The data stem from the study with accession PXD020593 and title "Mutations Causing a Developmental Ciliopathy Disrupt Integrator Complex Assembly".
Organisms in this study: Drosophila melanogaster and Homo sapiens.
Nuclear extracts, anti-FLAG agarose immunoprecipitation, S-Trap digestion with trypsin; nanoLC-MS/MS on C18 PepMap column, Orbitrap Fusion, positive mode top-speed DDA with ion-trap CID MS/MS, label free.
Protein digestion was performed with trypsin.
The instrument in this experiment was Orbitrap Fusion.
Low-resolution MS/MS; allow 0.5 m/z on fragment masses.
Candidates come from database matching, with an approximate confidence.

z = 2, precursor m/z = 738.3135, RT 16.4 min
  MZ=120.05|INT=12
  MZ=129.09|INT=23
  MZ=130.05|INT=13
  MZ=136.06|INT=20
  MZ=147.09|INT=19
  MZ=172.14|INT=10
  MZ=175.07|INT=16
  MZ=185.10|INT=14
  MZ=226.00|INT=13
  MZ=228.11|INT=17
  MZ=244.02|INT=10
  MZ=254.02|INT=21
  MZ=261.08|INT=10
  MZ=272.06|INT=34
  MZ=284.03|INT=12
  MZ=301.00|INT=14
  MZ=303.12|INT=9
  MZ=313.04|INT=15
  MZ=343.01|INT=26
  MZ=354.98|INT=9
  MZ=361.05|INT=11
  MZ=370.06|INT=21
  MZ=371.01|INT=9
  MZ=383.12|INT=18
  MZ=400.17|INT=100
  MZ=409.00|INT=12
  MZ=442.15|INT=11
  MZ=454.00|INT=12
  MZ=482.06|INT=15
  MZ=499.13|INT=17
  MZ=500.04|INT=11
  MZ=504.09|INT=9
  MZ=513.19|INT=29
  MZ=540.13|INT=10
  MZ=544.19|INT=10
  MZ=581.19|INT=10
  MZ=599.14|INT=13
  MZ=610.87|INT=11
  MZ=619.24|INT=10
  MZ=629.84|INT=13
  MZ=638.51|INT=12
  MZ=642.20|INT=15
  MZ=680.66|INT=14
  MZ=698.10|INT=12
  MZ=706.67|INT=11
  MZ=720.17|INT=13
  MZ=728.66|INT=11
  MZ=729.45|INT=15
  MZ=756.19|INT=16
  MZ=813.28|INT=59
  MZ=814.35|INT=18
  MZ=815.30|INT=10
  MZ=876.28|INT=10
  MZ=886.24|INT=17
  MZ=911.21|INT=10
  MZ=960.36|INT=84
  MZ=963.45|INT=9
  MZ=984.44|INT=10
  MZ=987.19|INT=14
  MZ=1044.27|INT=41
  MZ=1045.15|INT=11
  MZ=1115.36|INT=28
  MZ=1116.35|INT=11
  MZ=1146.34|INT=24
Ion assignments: 1044.27 is y10; 272.06 is b3-H2O; 1115.36 is y11; 343.01 is b4-H2O; 129.09 is y1-H2O; 147.09 is y1; 886.24 is y8; 175.07 is a2; 729.45 is precursor-H2O 2+; 987.19 is y9; 680.66 is y14 2+; 698.10 is y6; 409.00 is y3; 361.05 is b4; 1045.15 is y10 M+1; 1116.35 is y11 M+1; 261.08 is y2-NH3; 540.13 is y4
Call: DSSAAGTTSSAMMMK (very high)
PTMs: none
Elemental formula: C56H98N16O24S3
Calculated mass: 1474.6102 Da
Backbone bonds with an ion: 9 of 14
Observed mass: 1474.612 Da